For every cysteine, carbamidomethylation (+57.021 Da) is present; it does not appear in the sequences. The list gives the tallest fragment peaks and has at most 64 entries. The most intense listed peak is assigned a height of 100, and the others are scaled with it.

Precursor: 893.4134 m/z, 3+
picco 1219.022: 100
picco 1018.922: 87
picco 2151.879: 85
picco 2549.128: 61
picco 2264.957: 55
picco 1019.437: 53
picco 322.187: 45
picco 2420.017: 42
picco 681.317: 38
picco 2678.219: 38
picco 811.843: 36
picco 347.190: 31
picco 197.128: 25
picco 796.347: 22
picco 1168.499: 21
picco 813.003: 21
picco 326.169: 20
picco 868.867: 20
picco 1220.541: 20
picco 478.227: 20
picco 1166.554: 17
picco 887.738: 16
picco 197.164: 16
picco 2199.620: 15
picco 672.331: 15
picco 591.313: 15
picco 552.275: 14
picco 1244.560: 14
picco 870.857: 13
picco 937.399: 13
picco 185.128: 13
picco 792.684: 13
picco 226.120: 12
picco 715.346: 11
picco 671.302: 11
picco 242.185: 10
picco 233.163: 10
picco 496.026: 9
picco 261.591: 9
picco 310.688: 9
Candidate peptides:
  KLTALDYHNPTGFNCKDETEFR with a sodium ion in place of a proton (+21.982 Da); the site is not settled (0.90)
Matched peaks:
picco 1219.022: 100 y20^2
picco 1018.922: 87 y16^2
picco 2151.879: 85 y17
picco 2549.128: 61 ?
picco 2264.957: 55 y18
picco 1019.437: 53 ?
picco 322.187: 45 y2
picco 2420.017: 42 y20-17
picco 681.317: 38 y5
picco 2678.219: 38 p
picco 811.843: 36 y13^2
picco 347.190: 31 ?
picco 197.128: 25 ?
picco 796.347: 22 ?
picco 1168.499: 21 y19^2
picco 813.003: 21 ?
picco 326.169: 20 ?
picco 868.867: 20 y14^2
picco 1220.541: 20 ?
picco 478.227: 20 ?
picco 1166.554: 17 ?
picco 887.738: 16 p-17^3
picco 197.164: 16 ?
picco 2199.620: 15 ?
picco 672.331: 15 ?
picco 591.313: 15 ?
picco 552.275: 14 y4
picco 1244.560: 14 ?
picco 870.857: 13 ?
picco 937.399: 13 y15^2
picco 185.128: 13 int AL
picco 792.684: 13 ?
picco 226.120: 12 y3^2
picco 715.346: 11 ?
picco 671.302: 11 ?
picco 242.185: 10 b2
picco 233.163: 10 ?
picco 496.026: 9 ?
picco 261.591: 9 ?
picco 310.688: 9 ?

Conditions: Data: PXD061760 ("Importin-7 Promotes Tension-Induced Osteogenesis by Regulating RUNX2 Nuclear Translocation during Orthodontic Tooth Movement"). Source organism: Rattus norvegicus. Recorded for this sample: material: bone marrow mesenchymal stem cells (lysate); pull-down: anti-IPO7 antibody; extract: immunoprecipitate. The digest was prepared with trypsin. The instrument was Q Exactive. Multiply charged fragments may be listed at their singly charged m/z, since the data were charge-deconvoluted.